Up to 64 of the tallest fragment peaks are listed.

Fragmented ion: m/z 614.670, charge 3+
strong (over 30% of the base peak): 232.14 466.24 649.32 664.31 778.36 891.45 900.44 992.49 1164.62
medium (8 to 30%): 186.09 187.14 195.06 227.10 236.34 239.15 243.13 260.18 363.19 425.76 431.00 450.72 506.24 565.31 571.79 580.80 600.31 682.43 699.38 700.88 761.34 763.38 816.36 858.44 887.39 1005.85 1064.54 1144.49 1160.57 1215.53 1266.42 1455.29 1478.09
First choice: KVQKPTPATLENTATDK
How sure: probable
Modified residues: none; Chemical formula: C79H136N22O28; Monoisotopic mass: 1840.9894 Da; Explained intensity: 38%; From protein: DNA mismatch repair protein MSH6 (MSH6, Q03834); Protein positions: 46-62; Protein's organism: Saccharomyces cerevisiae; Stretches of unproven order: K1-T6, P7-A8, N12-A14, T15-K17
Identified fragments: y(3) = 363.19; b(8)++ = 425.76; y(11)-H2O++ = 571.79; y(11)++ = 580.80; y(6) = 649.32; b(6) = 682.43; y(7)-NH3 = 761.34; y(7) = 778.36; y(8) = 891.45; y(9) = 992.49; y(11) = 1160.57

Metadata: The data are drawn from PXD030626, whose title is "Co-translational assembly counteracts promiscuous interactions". Taxonomy: Saccharomyces cerevisiae. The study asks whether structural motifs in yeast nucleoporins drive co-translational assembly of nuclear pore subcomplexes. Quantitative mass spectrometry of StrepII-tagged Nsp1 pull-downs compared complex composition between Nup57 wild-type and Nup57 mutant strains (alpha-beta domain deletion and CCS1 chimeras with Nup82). Conditions of this sample: material: affinity pull-down eluate. The digest was prepared with trypsin. Instrument = Orbitrap Fusion Lumos. Fragments with a clear isotope pattern were recalculated as singly charged ions.